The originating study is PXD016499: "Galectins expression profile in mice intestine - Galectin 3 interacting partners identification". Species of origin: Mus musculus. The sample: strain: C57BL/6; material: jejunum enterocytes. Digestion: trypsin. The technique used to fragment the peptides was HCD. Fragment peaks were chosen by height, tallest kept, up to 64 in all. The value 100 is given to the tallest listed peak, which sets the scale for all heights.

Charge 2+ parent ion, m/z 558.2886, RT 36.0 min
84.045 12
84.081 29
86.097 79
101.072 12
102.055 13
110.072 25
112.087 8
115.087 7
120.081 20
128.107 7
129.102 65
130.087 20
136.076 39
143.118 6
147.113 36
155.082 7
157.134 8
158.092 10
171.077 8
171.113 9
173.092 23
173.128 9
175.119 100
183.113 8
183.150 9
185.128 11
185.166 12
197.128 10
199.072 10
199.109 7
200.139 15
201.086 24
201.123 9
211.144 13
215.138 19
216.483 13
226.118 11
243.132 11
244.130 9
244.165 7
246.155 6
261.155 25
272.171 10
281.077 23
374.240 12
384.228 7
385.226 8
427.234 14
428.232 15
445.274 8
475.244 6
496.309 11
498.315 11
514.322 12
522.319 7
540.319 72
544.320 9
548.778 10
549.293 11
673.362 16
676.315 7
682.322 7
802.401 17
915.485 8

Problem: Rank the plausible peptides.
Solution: AEIEELQQR (99%)

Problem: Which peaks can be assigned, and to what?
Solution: y1 at 175.119, y4 at 544.320, y5 at 673.362, y6 at 802.401, y7 at 915.485, b2 at 201.086, y1-NH3 at 158.092, a2 at 173.092, imm(E-H2O) at 84.045, imm(L/I) at 86.097, imm(Q) at 101.072, imm(E) at 102.055, imm(R-NH3) at 112.087